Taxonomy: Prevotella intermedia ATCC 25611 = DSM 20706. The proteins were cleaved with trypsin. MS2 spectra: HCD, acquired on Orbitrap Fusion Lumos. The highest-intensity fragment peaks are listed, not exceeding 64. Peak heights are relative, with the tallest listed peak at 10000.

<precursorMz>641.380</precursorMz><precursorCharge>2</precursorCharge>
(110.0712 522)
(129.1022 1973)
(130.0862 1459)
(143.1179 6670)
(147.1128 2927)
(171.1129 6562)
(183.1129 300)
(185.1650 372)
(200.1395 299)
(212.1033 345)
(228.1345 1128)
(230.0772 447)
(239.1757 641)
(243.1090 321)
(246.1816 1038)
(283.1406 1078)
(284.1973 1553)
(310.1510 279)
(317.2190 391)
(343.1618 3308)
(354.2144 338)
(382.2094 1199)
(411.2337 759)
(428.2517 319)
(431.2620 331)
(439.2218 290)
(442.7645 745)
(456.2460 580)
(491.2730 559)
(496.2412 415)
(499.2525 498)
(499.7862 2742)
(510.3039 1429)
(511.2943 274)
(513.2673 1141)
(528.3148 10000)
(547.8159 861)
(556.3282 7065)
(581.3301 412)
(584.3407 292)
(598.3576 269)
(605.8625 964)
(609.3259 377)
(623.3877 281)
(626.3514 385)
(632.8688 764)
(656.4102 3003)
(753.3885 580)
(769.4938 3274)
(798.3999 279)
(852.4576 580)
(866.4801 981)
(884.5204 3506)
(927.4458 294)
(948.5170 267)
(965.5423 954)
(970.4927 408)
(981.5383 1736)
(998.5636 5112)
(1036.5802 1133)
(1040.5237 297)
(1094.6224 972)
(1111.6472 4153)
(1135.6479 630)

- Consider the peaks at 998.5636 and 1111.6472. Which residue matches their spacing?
  Delta = 113.0836; match: leucine or isoleucine (L/I) (residue mass 113.0841).

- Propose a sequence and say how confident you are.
  AVLNDLKPNAVK
Match probability: 0.99

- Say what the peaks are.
  528.31 -> y5; 556.33 -> y10(2+); 143.12 -> a2; 171.11 -> b2; 998.56 -> y9; 1111.65 -> y10; 884.52 -> y8; 343.16 -> int LND; 769.49 -> y7; 656.41 -> y6; 147.11 -> y1; 499.79 -> y9(2+); 129.10 -> y1-18; 981.54 -> y9-17; 284.20 -> b3; 130.09 -> y1-17; 382.21 -> int PNAV; 513.27 -> b5; 1036.58 -> b10; 228.13 -> int LN; 283.14 -> int PNA; 246.18 -> y2; 1094.62 -> y10-17; 605.86 -> y11(2+); 965.54 -> b9; 547.82 -> y10-17(2+); 632.87 -> p-17(2+); 411.23 -> int KPNA; 442.76 -> y8(2+); 1135.65 -> b11; 456.25 -> int LNDL; 491.27 -> y9-17(2+); 230.08 -> int ND; 496.24 -> b5-17; 317.22 -> y3; 626.35 -> b6; 609.33 -> b6-17; 212.10 -> int PN; 431.26 -> y4; 200.14 -> int LN-28; 598.36 -> a6; 948.52 -> b9-17